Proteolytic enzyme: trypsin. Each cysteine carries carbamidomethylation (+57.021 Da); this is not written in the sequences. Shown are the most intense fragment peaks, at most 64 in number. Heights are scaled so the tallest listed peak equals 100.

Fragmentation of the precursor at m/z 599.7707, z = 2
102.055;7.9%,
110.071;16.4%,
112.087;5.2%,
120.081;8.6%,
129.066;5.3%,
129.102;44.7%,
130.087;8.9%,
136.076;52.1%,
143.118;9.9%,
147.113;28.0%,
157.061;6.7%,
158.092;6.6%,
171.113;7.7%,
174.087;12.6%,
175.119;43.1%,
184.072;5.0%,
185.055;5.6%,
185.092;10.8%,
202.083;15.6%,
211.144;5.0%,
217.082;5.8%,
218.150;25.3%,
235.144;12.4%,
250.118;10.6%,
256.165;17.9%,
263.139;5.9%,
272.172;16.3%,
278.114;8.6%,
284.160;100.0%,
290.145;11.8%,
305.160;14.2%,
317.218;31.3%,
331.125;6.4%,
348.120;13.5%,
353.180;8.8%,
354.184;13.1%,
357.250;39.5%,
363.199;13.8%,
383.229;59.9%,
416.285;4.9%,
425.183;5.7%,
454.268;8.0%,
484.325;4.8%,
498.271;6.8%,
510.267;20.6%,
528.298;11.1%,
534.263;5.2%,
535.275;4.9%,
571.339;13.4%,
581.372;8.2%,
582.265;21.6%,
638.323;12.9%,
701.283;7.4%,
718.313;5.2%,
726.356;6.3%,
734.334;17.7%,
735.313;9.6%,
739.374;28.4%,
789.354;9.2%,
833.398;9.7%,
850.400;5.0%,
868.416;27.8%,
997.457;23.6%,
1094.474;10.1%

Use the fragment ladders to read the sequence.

The precursor sits at m/z 599.7707 with charge 2+, so the neutral mass is 1197.527 Da.

In the y series, reading runs from the C-terminus and begins at water plus a proton (19.018):
y1 175.119: +156.101 = R
y3 363.199: +188.080 = tentatively G + M, or S + T, order unknown
y4 510.267: +147.068 = F
y5 638.323: +128.056 = Q
y6 739.374: +101.051 = T
y7 868.416: +129.042 = E
y8 997.457: +129.041 = E
From the last y ion to the whole peptide (MH+): 201.08 = tentatively N + S, order unknown

Reading the b ions from the N-terminus, with a proton (1.007) as the start:
b2 202.083: +201.076 = tentatively N + S, order unknown
b3 331.125: +129.042 = E

From these steps alone: <gap 201.076>EETQF<gap 188.080>R.

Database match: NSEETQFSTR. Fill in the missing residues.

The gap of 201.076 is NS, calculated 201.075.
The gap of 188.080 is ST, calculated 188.080.
Whole peptide: calculated 1197.526 Da, measured 1197.527.

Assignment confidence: firm
Fragment assignments: 102.055 E immonium; 112.087 R-NH3 immonium; 120.081 F immonium; 158.092 y1-NH3; 174.087 a2; 175.119 y1; 184.072 b2-H2O; 185.055 b2-NH3; 202.083 b2; 331.125 b3; 363.199 y3; 510.267 y4; 638.323 y5; 739.374 y6; 850.400 y7-H2O; 868.416 y7; 997.457 y8